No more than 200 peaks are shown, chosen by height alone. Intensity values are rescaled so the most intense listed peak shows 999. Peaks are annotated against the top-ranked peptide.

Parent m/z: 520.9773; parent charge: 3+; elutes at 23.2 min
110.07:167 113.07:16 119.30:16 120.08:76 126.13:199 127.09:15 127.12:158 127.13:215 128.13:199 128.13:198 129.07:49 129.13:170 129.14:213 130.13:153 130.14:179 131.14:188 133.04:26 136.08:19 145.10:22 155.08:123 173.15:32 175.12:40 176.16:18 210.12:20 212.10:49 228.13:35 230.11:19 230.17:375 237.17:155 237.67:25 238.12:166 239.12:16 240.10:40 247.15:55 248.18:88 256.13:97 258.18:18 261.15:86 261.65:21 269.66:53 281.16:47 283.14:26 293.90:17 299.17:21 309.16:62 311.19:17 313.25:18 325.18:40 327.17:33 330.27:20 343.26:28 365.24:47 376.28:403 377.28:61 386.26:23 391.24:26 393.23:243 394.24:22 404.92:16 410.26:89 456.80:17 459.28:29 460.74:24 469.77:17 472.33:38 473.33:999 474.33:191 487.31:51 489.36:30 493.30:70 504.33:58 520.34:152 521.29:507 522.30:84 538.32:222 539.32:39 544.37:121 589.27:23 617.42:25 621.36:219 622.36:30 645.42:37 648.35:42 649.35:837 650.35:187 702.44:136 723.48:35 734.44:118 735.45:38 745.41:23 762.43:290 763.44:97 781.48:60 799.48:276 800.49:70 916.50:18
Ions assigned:
126.13 tag reporter
127.09 internal-PG-CO
127.12 tag reporter
127.13 tag reporter
128.13 tag reporter
128.13 tag reporter
129.13 tag reporter
129.14 tag reporter
130.13 tag reporter
130.14 tag reporter
131.14 tag reporter
136.08 Y immonium
155.08 internal-PG
212.10 internal-GTA-H2O
230.11 internal-GTA
230.17 cleaved tag
237.17 y2++
237.67 y2++ isotope
238.12 internal-PGT-H2O
239.12 internal-PGT-H2O isotope
256.13 internal-PGT
327.17 internal-PGTA
365.24 a1
376.28 y1
377.28 y1 isotope
391.24 y6-H2O++
393.23 b1
394.24 b1 isotope
456.80 y7++
473.33 y2
474.33 y2 isotope
493.30 a2
544.37 y3
621.36 a3
622.36 a3 isotope
645.42 y4
649.35 b3
650.35 b3 isotope
702.44 y5
734.44 a4
735.45 a4 isotope
745.41 b4-NH3
762.43 b4
763.44 b4 isotope
781.48 y6-H2O
799.48 y6
800.49 y6 isotope
916.50 b6
Proposed peptide: [+229.1629]-YQQLPGTAPK[+229.1629], probability 99%
Chemical formula: C66[13C]8H119N15[15N]2O19 | Intensity explained: 74% | Observed mass: 1559.910 Da | Cleavage: one end was not made by the enzyme | Order taken from the database: none

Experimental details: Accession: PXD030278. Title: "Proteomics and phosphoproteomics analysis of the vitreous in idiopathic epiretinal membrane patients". The biological material was derived from Homo sapiens. Sample conditions: material: vitreous humor. The peptides result from digestion with trypsin. Mass spectrometer Orbitrap Exploris 480, fragmentation HCD.